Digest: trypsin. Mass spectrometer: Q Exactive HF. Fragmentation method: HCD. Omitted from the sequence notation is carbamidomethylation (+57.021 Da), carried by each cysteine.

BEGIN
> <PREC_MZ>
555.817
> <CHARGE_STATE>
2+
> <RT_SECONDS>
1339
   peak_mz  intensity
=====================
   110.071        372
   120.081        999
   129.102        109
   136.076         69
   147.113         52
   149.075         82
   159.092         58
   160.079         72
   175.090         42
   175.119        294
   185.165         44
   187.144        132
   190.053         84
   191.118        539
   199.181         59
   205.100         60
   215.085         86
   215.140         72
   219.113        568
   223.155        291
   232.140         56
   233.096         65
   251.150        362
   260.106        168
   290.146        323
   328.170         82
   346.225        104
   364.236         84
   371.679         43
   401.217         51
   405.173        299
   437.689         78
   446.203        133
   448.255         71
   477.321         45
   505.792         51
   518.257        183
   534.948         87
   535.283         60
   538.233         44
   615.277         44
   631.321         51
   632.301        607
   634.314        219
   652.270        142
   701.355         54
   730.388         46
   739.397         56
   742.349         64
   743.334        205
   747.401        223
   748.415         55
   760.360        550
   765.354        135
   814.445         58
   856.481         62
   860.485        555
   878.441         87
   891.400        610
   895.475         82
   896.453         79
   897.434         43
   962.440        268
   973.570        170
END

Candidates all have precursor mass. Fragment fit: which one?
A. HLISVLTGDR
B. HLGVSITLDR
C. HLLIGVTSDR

Selected: C, HLLIGVTSDR. Matched b and y fragment ions: 7 for A, 5 for B and 9 for C.

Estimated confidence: 0.99
Identified fragments: 860.485 -> y(8), 110.071 -> imm(H), 251.150 -> b(2), 290.146 -> y(2), 175.119 -> y(1), 223.155 -> a(2), 747.401 -> y(7), 634.314 -> y(6), 973.570 -> y(9), 346.225 -> b(3)-H2O, 364.236 -> b(3), 477.321 -> b(4)